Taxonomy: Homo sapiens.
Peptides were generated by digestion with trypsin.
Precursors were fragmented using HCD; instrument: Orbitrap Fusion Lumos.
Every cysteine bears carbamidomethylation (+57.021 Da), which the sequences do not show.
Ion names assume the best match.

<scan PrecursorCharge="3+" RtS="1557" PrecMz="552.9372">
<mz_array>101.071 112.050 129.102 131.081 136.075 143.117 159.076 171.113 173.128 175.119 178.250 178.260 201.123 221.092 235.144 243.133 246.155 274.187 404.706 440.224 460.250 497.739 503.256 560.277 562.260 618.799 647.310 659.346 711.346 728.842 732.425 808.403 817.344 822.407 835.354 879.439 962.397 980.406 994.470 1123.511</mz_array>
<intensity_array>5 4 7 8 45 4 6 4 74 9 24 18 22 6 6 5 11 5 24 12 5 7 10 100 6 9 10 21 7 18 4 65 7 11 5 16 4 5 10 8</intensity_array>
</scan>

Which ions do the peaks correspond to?
136.075 is Y immonium | 143.117 is internal GL-CO | 171.113 is internal GL | 173.128 is a2 | 175.119 is y1 | 201.123 is b2 | 221.092 is internal YG | 243.133 is internal LE | 274.187 is y2 | 404.706 is y8²⁺ | 440.224 is y9²⁺ | 460.250 is y4 | 497.739 is y10²⁺ | 562.260 is y11²⁺ | 618.799 is y12²⁺ | 647.310 is y13²⁺ | 711.346 is y7 | 728.842 is y14²⁺ | 808.403 is y8 | 879.439 is y9 | 994.470 is y10 | 1123.511 is y11

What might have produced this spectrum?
{"TVYGLEDAPGGHGEVR": "99%"}